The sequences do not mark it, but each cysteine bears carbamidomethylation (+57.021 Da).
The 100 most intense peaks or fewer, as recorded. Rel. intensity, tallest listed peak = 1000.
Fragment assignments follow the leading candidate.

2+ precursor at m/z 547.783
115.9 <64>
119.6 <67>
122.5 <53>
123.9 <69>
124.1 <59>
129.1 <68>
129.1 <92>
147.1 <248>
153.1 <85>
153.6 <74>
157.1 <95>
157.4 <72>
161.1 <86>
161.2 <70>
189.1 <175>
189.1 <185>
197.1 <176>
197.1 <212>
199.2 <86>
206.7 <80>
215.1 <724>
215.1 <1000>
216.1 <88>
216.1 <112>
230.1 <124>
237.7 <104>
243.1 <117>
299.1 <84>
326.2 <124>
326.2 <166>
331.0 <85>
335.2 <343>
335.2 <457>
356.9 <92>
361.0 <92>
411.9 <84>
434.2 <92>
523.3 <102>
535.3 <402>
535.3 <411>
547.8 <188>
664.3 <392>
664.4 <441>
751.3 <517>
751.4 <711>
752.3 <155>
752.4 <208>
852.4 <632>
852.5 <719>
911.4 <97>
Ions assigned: y1 at 147.1 | y3 at 335.2 | y4 at 434.2 | y5 at 535.3 | y6 at 664.4 | y7 at 751.4 | y8 at 852.5 | b2 at 243.1 | y1-18 at 129.1 | y2-18 at 230.1 | b3-18 at 326.2 | a2 at 215.1 | y7 M+1 at 752.3
Proposed sequence: ELTSETVSTK - firm, 99%
Modified residues: none
Elemental formula: C45H79N11O20
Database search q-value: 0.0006
Source protein: DPY30 domain-containing protein 2 (DYDC2, Q96IM9)
Organism: Homo sapiens
Neutral mass: 1093.551 Da

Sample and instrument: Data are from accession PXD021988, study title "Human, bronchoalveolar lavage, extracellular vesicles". Sample species: Homo sapiens. Recorded for this sample: material: bronchoalveolar lavage fluid; extract: large extracellular vesicles; clinical group: lung cancer. The protein sample was treated with trypsin for digestion. Instrument | Orbitrap Fusion Lumos. Fragment tolerance: 0.5 m/z.